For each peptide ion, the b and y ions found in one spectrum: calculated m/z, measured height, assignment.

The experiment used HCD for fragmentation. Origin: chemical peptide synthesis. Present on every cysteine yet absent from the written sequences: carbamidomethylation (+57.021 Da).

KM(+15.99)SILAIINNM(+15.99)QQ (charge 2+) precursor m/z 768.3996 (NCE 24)
147.076	280	y1
275.135	200	y2
276.138	50	b2
363.170	20	b3
422.170	130	y3
476.254	180	b4
536.213	170	y4
557.818	40	b10++
589.338	300	b5
631.336	180	b11++
650.256	420	y5
660.375	390	b6
695.365	160	b12++
763.340	659	y6
773.459	999	b7
876.424	200	y7
886.543	519	b8
947.461	140	y8
1000.586	110	b9
1060.546	90	y9
1114.629	70	b10
1260.662	30	y11
1261.664	130	b11
1389.723	60	b12

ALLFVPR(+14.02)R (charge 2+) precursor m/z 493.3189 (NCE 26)
175.119	500	y1
185.128	629	b2
271.182	40	y4++
298.213	589	b3
344.716	250	y5++
401.258	999	y6++
442.288	849	y3
445.281	270	b4
457.800	260	y7++
541.357	290	y4
544.349	60	b5
688.425	549	y5
801.509	230	y6
811.519	360	b7

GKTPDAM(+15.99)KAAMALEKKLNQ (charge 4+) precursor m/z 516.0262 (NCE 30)
147.076	574	y1
186.124	786	b2
261.119	74	y2
287.171	234	b3
315.700	32	y5++
374.203	21	y3
380.222	42	y6++
436.764	85	y7++
448.927	21	y12+++
472.282	53	y8++
494.250	64	b10++
497.939	32	y13+++
499.251	85	b5
502.298	117	y4
521.618	298	y14+++
537.802	74	y9++
559.770	64	b11++
559.960	85	y15+++
563.301	53	b16+++
570.288	53	b6
573.321	128	y10++
592.311	999	y16+++
595.289	117	b12++
600.995	53	b17+++
608.840	255	y11++
625.994	903	y17+++
630.393	170	y5
639.010	32	b18+++
672.887	181	y12++
759.436	191	y6
781.923	96	y14++
839.437	85	y15++
872.520	85	y7
887.963	42	y16++
943.557	42	y8

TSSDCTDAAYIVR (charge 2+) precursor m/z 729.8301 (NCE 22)
175.119	330	y1
189.087	480	b2
274.187	539	y2
276.119	60	b3
387.271	619	y3
391.146	410	b4
534.761	280	y9++
550.335	739	y4
551.177	290	b5
592.274	100	y10++
621.372	569	y5
635.790	999	y11++
652.224	110	b6
679.306	320	y12++
692.409	470	y6
767.251	130	b7
807.436	819	y7
838.288	130	b8
908.484	929	y8
909.325	140	b9
1068.514	619	y9
1072.389	220	b10
1183.541	420	y10
1185.473	120	b11
1270.573	599	y11
1284.541	110	b12

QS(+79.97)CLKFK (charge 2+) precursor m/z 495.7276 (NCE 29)
147.113	849	y1
294.181	999	y2
348.199	120	y5++
422.276	519	y3
535.360	230	y4
695.391	210	y5
862.389	80	y6

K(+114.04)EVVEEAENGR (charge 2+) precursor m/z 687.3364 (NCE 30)
175.119	30	y1
232.140	40	y2
346.183	110	y3
372.188	270	b2
471.256	450	b3
475.226	90	y4
546.263	200	y5
570.325	180	b4
675.306	280	y6
699.367	70	b5
804.348	669	y7
828.410	30	b6
899.447	20	b7
903.417	849	y8
1002.485	999	y9
1028.490	20	b8
1131.528	220	y10
1142.532	20	b9

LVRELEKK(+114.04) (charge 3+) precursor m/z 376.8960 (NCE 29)
213.160	110	b2
249.655	40	b4++
261.156	110	y1
306.197	20	b5++
369.261	110	b3
389.251	60	y2
434.766	60	b7++
458.764	110	y6++
498.303	370	b4
611.388	250	b5
740.430	999	b6
868.525	799	b7

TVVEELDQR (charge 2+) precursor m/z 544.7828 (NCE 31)
175.119	40	y1
201.123	729	b2
300.192	70	b3
303.178	430	y2
418.204	80	y3
429.234	20	b4
444.725	30	y7++
531.289	150	y4
660.331	350	y5
789.374	509	y6
888.442	999	y7
987.511	10	y8